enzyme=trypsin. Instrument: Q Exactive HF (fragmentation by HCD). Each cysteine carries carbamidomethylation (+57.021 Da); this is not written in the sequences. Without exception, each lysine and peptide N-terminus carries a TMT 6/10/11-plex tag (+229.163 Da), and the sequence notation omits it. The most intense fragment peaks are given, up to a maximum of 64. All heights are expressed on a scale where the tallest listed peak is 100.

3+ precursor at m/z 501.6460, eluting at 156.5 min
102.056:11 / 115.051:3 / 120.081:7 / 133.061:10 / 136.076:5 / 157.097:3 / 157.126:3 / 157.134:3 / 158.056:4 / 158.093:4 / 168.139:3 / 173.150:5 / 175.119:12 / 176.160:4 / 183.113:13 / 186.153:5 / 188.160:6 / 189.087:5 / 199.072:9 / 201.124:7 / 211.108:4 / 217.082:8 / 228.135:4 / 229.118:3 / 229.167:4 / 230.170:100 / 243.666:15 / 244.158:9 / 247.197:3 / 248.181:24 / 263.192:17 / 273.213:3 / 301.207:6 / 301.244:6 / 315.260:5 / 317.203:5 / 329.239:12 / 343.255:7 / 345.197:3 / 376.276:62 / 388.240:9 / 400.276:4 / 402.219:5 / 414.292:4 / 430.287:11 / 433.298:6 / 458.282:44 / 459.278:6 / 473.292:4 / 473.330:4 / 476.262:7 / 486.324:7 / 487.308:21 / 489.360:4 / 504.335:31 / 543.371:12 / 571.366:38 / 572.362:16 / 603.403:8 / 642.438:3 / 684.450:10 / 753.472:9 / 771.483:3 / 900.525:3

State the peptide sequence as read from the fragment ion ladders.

Precursor (3+) at m/z 501.6460: neutral mass 1501.916 Da.

Reading the y ions from the C-terminus, with water plus a proton (19.018) as the start:
y1 376.276: +357.258 = K(+229.16)
y2 504.335: +128.059 = Q
y3 603.403: +99.068 = V
Subtract the last y ion from the whole peptide (MH+): 899.52 = residues not identified by this step

b fragments, read from the N-terminus, starting with one proton (1.007):
b1 329.239: +328.232 = V with the terminal +229.16
b2 458.282: +129.043 = E
b3 571.366: +113.084 = L/I
b4 684.450: +113.084 = L/I
b5 771.483: +87.033 = S
b6 900.525: +129.042 = E
From the end of the b ladder to the whole peptide (MH+, less water): 584.39 = residues not identified by this step

The match is the peptide VEILSEVQK. Its calculated mass is 1501.912 Da. These steps cannot tell L from I.

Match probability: 99%
Annotated peaks:
102.056	imm. E
183.113	internal-LS-H2O
189.087	internal-SE-CO
199.072	internal-SE-H2O
201.124	internal-LS
211.108	internal-EV-H2O
217.082	internal-SE
228.135	internal-VQ
229.118	internal-EV
230.170	intact tag
244.158	y2-NH3++
301.244	a1
329.239	b1
376.276	y1
430.287	a2
458.282	b2
486.324	y2-H2O
487.308	y2-NH3
504.335	y2
543.371	a3
571.366	b3
603.403	y3
684.450	b4
753.472	b5-H2O
771.483	b5
900.525	b6